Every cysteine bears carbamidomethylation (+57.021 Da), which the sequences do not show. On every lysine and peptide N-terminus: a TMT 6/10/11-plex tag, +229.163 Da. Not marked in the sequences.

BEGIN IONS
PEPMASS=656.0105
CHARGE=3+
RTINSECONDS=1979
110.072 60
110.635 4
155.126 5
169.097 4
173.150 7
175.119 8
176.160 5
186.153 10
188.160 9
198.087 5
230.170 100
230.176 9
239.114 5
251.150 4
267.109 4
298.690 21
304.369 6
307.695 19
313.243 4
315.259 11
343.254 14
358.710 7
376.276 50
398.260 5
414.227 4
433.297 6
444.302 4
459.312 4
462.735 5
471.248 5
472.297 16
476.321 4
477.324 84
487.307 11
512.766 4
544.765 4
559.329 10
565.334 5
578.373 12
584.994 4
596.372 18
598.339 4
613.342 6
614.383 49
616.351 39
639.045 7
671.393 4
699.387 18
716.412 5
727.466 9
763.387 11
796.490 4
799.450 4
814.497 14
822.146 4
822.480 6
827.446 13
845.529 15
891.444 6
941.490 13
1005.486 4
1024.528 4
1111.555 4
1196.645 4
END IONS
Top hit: LESGM[Oxidation]QNM[Oxidation]SIHTK (99%)
Formula: C76[13C]8H142N20[15N]2O27S2
Calculated mass: 1965.0065 Da
Backbone bonds with an ion: 12 of 12
Protein's organism: Homo sapiens
Order not fixed by the main ion series: none
Interpreted peaks: cleaved tag at 230.170, y_2 at 477.324, imm. H at 110.072, y_1 at 376.276, y_3 at 614.383, b_4 at 616.351, y_3-H2O 2+ at 298.690, y_3 2+ at 307.695, y_3-H2O at 596.372, b_5-CH4SO at 699.387, b_2 at 472.297, b_1 at 343.254, y_5 at 814.497, b_6-CH4SO at 827.446, b_7-CH4SO at 941.490, a_1 at 315.259, b_5 at 763.387, b_3 at 559.329, y_4 at 727.466, b_6 at 891.444, int. HT at 239.114, y_2-H2O at 459.312, a_2 at 444.302, b_4-H2O at 598.339, int. IH at 251.150, y_5-H2O at 796.490, b_7 at 1005.486

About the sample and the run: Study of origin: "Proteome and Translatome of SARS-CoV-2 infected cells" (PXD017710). The biological source of the sample is Homo sapiens. Experimental condition: run type: fraction series; material: cells; fraction: 7. Digestion: trypsin. For these measurements the instrument was Q Exactive HF and fragmentation was done by HCD.